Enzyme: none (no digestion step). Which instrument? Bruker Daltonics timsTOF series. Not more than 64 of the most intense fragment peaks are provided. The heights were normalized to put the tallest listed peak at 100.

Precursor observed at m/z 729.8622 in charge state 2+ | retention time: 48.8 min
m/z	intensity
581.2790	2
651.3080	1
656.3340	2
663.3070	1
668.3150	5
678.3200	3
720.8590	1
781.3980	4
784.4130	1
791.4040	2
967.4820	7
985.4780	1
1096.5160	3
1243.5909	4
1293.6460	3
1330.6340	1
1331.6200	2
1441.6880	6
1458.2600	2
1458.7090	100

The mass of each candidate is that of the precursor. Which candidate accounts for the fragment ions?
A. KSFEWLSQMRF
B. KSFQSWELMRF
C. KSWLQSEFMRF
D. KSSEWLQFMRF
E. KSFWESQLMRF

Choice A (KSFEWLSQMRF). b and y ions with a match: 10 for A, 4 for B, 3 for C, 3 for D and 6 for E.

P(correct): 99%
Annotated peaks: 581.2790 (y4) | 668.3150 (y5) | 781.3980 (y6) | 967.4820 (y7) | 1096.5160 (y8) | 1243.5909 (y9) | 1330.6340 (y10) | 678.3200 (b5) | 791.4040 (b6) | 1293.6460 (b10) | 720.8590 (p-H2O++) | 1458.7090 (p)